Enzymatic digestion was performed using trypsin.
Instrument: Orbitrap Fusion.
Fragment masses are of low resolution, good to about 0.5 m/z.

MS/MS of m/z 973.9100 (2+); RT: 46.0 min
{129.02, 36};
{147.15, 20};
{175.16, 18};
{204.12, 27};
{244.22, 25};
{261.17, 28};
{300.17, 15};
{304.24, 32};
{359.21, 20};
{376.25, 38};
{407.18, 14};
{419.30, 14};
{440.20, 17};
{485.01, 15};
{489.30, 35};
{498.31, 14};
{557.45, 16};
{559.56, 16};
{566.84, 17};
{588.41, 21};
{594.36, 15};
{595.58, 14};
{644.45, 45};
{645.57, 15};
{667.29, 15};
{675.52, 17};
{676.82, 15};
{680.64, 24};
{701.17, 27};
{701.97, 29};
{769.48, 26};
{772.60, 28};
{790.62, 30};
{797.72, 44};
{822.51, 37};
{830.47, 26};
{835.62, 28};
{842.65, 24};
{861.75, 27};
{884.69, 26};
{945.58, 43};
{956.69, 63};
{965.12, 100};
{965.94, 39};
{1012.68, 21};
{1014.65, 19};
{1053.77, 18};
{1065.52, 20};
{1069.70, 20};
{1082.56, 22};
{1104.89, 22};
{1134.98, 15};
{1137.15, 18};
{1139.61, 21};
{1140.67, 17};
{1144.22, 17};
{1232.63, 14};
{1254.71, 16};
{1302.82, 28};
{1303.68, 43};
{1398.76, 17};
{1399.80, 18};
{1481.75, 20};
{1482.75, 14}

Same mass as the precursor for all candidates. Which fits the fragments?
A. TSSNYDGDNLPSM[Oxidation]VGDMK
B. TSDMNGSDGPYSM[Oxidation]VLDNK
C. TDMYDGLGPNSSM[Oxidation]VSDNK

B, sequence TSDMNGSDGPYSM[Oxidation]VLDNK.

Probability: 99%
Fragment ions: 129.02: y1-H2O+, 147.15: y1+, 244.22: y2-NH3+, 261.17: y2+, 304.24: b3+, 359.21: y3-NH3+, 376.25: y3+, 407.18: a4+, 489.30: y4+, 588.41: y5+, 822.51: y7+ or y15++, 965.12: parent-H2O++, 1065.52: y9-NH3+, 1082.56: y9+, 1139.61: y10+, 1140.67: y10+ 13C, 1254.71: y11+, 1398.76: y13+, 1399.80: y13+ 13C